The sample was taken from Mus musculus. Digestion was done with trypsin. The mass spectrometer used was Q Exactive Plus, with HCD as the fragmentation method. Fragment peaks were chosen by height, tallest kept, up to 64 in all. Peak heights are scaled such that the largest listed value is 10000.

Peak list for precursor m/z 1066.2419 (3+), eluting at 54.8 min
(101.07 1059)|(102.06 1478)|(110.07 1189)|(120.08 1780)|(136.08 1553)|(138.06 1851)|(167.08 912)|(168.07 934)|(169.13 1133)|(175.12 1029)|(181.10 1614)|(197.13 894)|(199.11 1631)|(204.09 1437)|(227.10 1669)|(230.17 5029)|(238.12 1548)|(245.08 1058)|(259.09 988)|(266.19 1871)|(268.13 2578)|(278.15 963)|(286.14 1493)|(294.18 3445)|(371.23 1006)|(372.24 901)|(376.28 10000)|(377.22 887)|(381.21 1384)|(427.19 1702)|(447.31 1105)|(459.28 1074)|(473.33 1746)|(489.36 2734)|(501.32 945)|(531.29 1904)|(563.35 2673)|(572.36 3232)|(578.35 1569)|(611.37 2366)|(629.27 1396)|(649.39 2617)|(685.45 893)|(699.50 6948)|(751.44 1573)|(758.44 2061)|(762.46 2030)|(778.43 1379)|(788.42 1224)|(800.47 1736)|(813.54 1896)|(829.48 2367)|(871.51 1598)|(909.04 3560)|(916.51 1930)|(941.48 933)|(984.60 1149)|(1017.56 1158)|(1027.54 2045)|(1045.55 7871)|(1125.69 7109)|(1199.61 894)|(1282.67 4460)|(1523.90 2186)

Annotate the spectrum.
101.07	immonium Q
102.06	immonium E
169.13	internal-PV-28
181.10	internal-PT-18
197.13	internal-PV
199.11	internal-PT
227.10	internal-EP
230.17	whole tag
268.13	internal-PTS-18
286.14	internal-PTS
294.18	internal-PPV
376.28	y1
427.19	internal-PSQN
459.28	b2
489.36	y2
563.35	y8^2+
572.36	b3
611.37	y9-17^2+
629.27	internal-PGT[Phospho]PPV
699.50	y4
758.44	b4
762.46	y12^2+
813.54	y5
829.48	b5
909.04	y15^2+
916.51	b6
1017.56	a7
1027.54	b7-18
1045.55	b7
1125.69	y8
1282.67	b10-98
1523.90	y12

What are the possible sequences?
[TMT6plex]-TQLWASEPGT[Phospho]PPVPTSLPSQNPILK[TMT6plex]
Match confidence: very high, 99%

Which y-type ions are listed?
y1, y2, y4, y5, y8, y12 and y15.